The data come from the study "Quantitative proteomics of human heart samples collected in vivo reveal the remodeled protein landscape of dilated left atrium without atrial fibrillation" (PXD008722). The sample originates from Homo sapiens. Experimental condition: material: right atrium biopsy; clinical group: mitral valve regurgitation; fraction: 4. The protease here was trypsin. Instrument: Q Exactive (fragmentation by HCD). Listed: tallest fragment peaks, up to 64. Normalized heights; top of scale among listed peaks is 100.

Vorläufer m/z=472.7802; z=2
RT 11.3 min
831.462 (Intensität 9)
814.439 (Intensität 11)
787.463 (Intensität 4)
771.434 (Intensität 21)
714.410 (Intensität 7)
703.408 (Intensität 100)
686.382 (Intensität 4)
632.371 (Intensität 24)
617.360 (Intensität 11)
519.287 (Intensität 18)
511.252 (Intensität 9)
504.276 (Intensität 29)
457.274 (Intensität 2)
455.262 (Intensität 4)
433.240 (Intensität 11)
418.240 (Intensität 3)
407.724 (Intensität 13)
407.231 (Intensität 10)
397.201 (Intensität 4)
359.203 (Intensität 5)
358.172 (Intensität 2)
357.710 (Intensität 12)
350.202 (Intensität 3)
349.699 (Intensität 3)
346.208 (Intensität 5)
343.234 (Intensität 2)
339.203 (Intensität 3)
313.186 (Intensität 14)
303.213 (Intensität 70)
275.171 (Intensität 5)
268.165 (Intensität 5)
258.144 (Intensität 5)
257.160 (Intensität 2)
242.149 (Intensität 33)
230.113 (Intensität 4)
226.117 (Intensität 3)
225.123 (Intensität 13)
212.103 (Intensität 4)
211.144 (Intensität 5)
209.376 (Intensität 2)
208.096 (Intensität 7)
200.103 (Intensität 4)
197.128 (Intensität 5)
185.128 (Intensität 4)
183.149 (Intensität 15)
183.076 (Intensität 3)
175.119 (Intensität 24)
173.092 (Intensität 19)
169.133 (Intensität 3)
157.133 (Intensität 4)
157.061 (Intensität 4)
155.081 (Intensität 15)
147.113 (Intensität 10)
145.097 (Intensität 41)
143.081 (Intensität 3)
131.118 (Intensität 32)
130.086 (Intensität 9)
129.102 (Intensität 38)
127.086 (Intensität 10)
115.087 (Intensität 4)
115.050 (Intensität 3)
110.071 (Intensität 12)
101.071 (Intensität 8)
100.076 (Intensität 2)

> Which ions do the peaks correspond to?
175.119 is y1 +R, 303.213 is y2 +K, 418.240 is y3 +D, 519.287 is y4 +T, 632.371 is y5 +I, 703.408 is y6 +A, 831.462 is y7 +Q, 242.149 is b2 +LQ, 313.186 is b3 +A, 686.382 is y6-NH3, 814.439 is y7-NH3, 407.231 is y7-H2O^2+, 407.724 is y7-NH3^2+, 225.123 is b2-NH3, 157.133 is int AI-CO, 185.128 is int AI, 200.103 is int QA, 101.071 is Q immonium

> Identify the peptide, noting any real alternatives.
LQAITDKR [99%]

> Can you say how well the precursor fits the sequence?
Using the theoretical m/z of 472.7798, one obtains an error of +0.8 ppm.

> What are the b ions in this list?
b2 and b3.